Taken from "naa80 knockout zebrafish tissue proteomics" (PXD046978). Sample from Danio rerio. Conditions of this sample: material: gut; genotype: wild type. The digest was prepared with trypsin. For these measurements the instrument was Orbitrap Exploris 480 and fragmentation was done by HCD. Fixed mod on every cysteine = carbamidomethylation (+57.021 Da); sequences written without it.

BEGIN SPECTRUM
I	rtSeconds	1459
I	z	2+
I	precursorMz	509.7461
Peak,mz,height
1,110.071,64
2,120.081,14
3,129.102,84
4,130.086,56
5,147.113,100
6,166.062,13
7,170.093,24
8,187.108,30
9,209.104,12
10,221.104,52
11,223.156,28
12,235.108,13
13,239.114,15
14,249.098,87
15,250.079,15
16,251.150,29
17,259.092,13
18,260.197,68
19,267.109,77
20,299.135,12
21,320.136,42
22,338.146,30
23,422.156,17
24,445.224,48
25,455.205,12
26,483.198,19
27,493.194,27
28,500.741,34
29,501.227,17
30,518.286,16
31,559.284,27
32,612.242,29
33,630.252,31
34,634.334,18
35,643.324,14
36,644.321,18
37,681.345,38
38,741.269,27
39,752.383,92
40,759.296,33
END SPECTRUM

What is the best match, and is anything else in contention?
EHAYEEIK (firm, 99%)

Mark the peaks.
Imm-H 110.071
y1-H2O+ 129.102
y1-NH3+ 130.086
y1+ 147.113
int(HA) 209.104
int(AY) 235.108
a2+ 239.114
b2-H2O+ 249.098
int(EE) 259.092
y2+ 260.197
b2+ 267.109
b3-H2O+ 320.136
b3+ 338.146
int(YEE) 422.156
y7++ 445.224
b4-H2O+ 483.198
int(AYEE) 493.194
parent-H2O++ 500.741
parent-NH3++ 501.227
y4+ 518.286
b5-H2O+ 612.242
b5+ 630.252
y5+ 681.345
y6+ 752.383
b6+ 759.296